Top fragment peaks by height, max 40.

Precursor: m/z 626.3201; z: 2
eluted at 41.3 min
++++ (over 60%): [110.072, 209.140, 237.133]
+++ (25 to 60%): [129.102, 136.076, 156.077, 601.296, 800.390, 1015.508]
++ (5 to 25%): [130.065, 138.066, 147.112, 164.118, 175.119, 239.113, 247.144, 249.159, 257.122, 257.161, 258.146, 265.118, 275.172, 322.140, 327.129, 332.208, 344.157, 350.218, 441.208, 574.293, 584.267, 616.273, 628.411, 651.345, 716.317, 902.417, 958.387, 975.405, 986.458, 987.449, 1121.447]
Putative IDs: {"HVISVDPNDQK": "confident"}
Modified residues: none
Formula: C53H86N16O19
Calculated mass: 1250.6255 Da
Precursor error: +0.1 ppm
Share of listed intensity explained: 64%
Backbone bonds with an ion: 6 of 10
Ions assigned:
110.072 H immonium
129.102 y1-H2O
147.112 y1
209.140 a2
237.133 b2
257.161 y2-H2O
258.146 y2-NH3
275.172 y2
327.129 int. DPN
332.208 b3-H2O
350.218 b3
584.267 y5-NH3
601.296 y5
651.345 b6
716.317 y6
902.417 y8
1015.508 y9

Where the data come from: The sample is from Homo sapiens. Note that fragmentation was by HCD.